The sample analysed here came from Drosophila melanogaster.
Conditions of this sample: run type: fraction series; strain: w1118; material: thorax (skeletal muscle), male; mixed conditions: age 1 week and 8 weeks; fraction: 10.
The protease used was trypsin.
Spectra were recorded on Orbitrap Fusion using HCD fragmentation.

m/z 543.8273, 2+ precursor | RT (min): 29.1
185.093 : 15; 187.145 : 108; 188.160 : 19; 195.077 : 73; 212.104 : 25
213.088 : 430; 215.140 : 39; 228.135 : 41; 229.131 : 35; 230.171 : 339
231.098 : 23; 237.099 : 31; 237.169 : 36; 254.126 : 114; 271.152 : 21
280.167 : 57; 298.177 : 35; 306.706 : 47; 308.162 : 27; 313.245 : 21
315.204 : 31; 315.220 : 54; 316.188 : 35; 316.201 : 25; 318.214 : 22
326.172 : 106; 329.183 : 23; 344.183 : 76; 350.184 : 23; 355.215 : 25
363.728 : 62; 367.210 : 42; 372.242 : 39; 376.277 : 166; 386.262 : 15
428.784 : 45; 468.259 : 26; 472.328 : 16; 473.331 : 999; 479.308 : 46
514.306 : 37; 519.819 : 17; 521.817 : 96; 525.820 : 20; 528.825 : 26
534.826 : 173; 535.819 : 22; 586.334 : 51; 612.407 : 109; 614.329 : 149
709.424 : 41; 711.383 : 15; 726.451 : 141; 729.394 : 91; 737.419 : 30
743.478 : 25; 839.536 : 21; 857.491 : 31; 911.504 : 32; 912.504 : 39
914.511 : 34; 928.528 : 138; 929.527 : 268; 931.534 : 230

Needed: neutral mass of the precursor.
The m/z less the proton mass (1.00728), all multiplied by 2, is 1085.640 Da.

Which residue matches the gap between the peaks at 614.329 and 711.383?
The gap comes to 97.054. The residue that fits is proline (P), residue mass 97.053.

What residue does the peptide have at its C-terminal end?
Lysine [K].

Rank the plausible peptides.
[Acetyl]-STLNRPK[TMT6plex]
Probability: 99%
Other contenders: -

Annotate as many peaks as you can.
187.145 -> int. TL-CO, 213.088 -> b2-H2O, 215.140 -> int. TL, 228.135 -> int. LN, 230.171 -> cleaved tag, 231.098 -> b2, 271.152 -> int. NR, 316.188 -> a3, 326.172 -> b3-H2O, 329.183 -> int. TLN, 344.183 -> b3, 363.728 -> y4-NH3²⁺, 372.242 -> y4²⁺, 376.277 -> y1, 428.784 -> y5²⁺, 473.331 -> y2, 479.308 -> y6²⁺, 534.826 -> prec-H2O²⁺, 586.334 -> a5, 612.407 -> y3-NH3, 614.329 -> b5, 711.383 -> b6, 726.451 -> y4-NH3, 743.478 -> y4, 839.536 -> y5-NH3

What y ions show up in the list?
y1, y2, y4, y5 and y6.

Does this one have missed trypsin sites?
No.

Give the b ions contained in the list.
b2, b3, b5 and b6.